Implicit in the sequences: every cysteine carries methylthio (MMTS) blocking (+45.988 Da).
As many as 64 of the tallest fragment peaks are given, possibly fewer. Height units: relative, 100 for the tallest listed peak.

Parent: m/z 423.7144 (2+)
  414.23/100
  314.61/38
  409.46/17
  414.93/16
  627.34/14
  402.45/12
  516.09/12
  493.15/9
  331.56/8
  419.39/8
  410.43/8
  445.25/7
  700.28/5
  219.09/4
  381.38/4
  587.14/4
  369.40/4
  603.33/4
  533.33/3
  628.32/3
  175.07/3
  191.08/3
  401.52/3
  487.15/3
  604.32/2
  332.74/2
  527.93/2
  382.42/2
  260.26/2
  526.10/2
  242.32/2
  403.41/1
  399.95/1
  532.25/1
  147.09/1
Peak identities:
y1 +K: 147.09
y2 +L: 260.26
y3 +A: 331.56
y4 +A: 402.45
y5 +M: 533.33
b4: 445.25
b5 +A: 516.09
b6 +A: 587.14
b7 +L: 700.28
parent-H2O++: 414.23
y4 iso1: 403.41
ID: [Gln->pyro-Glu]-QAMMAALK
ID confidence: high
Theoretical neutral mass: 845.4139 Da; Error: +0.4 ppm; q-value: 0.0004; Protein's organism: Bemisia tabaci; Precursor neutral mass: 845.414 Da; Order not fixed by the main ion series: Q1-M3

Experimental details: The biological source of the sample is Bemisia tabaci. Sample details: material: whole adult insects; medium: cotton seedlings. Protein cleavage by trypsin. Data acquired on LTQ Orbitrap Velos. Fragment m/z values are accurate only to about 0.5.